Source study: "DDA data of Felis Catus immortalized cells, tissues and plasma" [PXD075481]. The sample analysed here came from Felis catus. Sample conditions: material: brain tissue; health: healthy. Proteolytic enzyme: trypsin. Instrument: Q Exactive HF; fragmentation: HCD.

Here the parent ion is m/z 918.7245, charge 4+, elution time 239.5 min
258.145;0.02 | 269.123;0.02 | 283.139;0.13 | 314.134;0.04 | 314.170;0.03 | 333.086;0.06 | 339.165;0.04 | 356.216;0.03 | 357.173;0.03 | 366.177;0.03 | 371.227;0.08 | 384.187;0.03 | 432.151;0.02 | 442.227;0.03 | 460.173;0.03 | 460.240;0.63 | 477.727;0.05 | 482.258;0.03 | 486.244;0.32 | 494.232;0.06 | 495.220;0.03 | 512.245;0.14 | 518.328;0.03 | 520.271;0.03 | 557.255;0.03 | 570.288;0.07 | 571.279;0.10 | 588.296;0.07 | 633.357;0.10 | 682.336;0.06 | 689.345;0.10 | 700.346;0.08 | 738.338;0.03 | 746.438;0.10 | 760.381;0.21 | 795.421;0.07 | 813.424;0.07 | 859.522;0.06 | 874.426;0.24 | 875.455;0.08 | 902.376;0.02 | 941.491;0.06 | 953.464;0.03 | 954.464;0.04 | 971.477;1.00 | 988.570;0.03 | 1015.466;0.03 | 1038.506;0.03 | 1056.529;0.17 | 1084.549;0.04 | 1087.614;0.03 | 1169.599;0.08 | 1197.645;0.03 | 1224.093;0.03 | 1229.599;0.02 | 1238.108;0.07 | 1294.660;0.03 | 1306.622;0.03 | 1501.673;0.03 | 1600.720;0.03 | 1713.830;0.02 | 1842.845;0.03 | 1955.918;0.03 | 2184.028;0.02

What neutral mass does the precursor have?
Applying (m/z − 1.00728) × 4 yields 3670.869 Da.

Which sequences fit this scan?
* EKIEAELQDICNDVLELLDKYLIPNATQPESK (confident)

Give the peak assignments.
971.477	y(9)+
460.240	y(4)+
486.244	y(9)++
874.426	y(8)+
760.381	y(7)+
1056.529	b(9)+
512.245	int(PNATQ)
283.139	int(PNA)
571.279	y(5)-NH3+
689.345	y(6)+
700.346	b(6)+
371.227	b(3)+
1169.599	b(10)+
588.296	y(5)+
795.421	b(7)-H2O+
813.424	b(7)+
1238.108	b(21)++
570.288	y(5)-H2O+
941.491	b(8)+
682.336	b(6)-H2O+
333.086	int(CND)
477.727	y(9)-NH3++
314.134	int(PES)
1084.549	y(10)+
954.464	y(9)-NH3+
520.271	int(LDKY)
356.216	int(LEL)
482.258	b(4)-H2O+
1501.673	b(13)+
1197.645	y(11)+
357.173	int(LQD)
384.187	int(PNAT)
1294.660	b(22)++
1038.506	b(9)-H2O+
953.464	y(9)-H2O+
1842.845	b(16)+
442.227	y(4)-H2O+
518.328	int(KYLI)
314.170	int(IEA)
258.145	b(2)+
432.151	int(CNDV)
1713.830	b(15)+
1229.599	b(21)-NH3++